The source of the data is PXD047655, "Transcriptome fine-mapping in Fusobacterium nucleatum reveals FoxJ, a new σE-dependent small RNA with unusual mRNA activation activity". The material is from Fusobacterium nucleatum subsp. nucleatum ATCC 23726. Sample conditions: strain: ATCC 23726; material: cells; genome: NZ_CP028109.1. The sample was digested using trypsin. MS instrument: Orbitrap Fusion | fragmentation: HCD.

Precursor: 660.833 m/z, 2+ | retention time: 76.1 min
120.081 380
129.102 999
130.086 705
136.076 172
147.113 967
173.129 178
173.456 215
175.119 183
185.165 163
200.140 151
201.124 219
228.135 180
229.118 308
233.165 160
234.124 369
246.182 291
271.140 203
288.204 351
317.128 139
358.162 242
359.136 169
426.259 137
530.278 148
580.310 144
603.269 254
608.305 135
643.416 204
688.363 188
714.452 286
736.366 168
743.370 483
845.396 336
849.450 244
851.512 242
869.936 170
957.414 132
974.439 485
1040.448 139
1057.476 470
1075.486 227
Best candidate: NFFH[+57.0215]LEETVK [70%]
Ion assignments:
mz,ion
129.10,y1-18
147.11,y1
130.09,y1-17
974.44,b7
1057.48,b8-18
120.08,F immonium
234.12,a2
845.40,b6
246.18,y2
603.27,b4
1075.49,b8
201.12,internal-TV
173.13,internal-TV-28
530.28,y8^2+
957.41,b7-17